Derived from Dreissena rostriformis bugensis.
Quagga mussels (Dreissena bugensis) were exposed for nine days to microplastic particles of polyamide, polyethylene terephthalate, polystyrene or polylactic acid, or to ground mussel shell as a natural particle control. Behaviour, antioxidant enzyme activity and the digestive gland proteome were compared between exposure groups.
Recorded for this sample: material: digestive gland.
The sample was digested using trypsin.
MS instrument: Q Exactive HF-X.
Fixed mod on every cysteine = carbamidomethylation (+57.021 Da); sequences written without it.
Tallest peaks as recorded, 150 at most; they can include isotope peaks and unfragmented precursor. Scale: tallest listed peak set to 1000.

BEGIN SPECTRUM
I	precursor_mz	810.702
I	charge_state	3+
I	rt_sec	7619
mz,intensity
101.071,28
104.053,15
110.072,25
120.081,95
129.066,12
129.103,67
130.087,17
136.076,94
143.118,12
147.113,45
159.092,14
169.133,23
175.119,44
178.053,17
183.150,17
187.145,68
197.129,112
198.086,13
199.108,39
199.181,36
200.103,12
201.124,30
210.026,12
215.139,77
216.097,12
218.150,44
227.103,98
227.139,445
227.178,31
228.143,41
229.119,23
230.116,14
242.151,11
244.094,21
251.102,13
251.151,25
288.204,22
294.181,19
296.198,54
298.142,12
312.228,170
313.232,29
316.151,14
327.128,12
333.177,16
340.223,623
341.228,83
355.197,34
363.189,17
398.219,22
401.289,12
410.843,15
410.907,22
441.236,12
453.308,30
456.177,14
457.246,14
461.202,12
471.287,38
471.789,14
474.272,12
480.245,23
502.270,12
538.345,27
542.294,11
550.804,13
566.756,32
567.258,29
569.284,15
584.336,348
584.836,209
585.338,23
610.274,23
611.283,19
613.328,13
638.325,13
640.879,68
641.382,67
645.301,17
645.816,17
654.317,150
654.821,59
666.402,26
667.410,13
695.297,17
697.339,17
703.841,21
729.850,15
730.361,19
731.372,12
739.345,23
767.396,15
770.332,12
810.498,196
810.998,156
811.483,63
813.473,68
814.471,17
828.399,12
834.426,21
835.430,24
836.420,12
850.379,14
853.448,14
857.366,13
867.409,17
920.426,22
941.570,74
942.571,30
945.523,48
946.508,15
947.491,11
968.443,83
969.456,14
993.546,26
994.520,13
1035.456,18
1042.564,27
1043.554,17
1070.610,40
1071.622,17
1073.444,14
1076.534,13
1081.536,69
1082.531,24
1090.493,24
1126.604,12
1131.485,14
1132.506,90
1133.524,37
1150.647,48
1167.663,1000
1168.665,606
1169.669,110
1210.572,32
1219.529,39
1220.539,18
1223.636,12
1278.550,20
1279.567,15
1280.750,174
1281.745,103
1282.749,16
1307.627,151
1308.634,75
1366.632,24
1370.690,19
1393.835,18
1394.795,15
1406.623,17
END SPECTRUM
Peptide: AGTNEIDLSYFSPDCFHLSEK
Confidence: 90%
Elemental formula: C107H156N26O37S
Theoretical neutral mass: 2429.0845 Da
Explained intensity: 9%
Cleavages seen: 10 of 20
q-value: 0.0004
From protein: Phospholipase B1, membrane-associated (DPMN_094841, A0A9D4L5F2)
Measured neutral mass: 2429.084 Da
Interpreted peaks:
immonium F: 120.081
immonium Y: 136.076
y9: 1132.506
y1-H2O: 129.103
y1: 147.113
y10: 1219.529
y9++: 566.756
y9++ M+1: 567.258
a2: 101.071
immonium H: 110.072
y11: 1366.632
y10++: 610.274
y7: 920.426
y8: 1035.456
y10 M+1: 1220.539
y3: 363.189
y1-NH3: 130.087
b5-NH3: 456.177
b3: 230.116
y5: 613.328
b2: 129.066
b4-NH3: 327.128